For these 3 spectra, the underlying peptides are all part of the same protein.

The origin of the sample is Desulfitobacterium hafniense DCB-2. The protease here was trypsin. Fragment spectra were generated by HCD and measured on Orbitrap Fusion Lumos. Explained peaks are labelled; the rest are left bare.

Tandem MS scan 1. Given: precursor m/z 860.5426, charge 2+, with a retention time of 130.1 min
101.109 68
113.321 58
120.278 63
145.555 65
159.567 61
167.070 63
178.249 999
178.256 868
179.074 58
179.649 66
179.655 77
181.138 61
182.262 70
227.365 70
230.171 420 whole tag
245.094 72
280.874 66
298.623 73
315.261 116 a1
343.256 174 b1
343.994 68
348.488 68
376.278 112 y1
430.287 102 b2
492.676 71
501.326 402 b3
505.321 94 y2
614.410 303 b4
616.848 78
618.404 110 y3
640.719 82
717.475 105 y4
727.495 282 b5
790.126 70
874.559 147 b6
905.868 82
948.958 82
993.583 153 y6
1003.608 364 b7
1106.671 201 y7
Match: [TMT6plex]-LSALLFEVLEK[TMT6plex]
Confidence: 0.99

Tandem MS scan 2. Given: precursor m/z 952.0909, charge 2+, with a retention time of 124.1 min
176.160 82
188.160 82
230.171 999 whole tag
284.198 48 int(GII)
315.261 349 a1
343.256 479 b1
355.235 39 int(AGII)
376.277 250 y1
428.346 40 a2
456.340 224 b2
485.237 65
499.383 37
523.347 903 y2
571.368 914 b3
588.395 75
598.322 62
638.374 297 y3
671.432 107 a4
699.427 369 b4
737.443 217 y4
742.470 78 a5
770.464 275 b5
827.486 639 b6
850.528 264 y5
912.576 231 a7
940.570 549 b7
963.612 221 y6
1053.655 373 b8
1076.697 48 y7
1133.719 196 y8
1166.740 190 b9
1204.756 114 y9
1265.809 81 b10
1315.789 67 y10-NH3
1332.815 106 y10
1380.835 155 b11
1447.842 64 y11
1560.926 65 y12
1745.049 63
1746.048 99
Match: [TMT6plex]-ILDQAGIILVDFK[TMT6plex]
Confidence: 0.99

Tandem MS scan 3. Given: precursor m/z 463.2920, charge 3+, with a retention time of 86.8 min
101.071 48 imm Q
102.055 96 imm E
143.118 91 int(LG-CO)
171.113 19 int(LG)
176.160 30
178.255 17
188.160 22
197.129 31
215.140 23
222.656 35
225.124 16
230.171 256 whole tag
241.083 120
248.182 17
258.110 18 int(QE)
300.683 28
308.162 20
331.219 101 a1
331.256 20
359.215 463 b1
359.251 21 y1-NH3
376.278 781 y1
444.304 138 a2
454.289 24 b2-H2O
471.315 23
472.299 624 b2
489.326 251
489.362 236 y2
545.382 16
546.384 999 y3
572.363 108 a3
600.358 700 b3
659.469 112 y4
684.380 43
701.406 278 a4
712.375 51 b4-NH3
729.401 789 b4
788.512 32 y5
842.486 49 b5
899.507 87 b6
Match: [TMT6plex]-EIQELGLK[TMT6plex]
Confidence: 0.99

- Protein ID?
  Phosphoribosylaminoimidazole-succinocarboxamide synthase (purC, B8FP01).

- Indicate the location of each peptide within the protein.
  LSALLFEVLEK (53-63), EIQELGLK (150-157), ILDQAGIILVDFK (165-177).

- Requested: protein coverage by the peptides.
  Sequence coverage: 32/238 residues, 13%.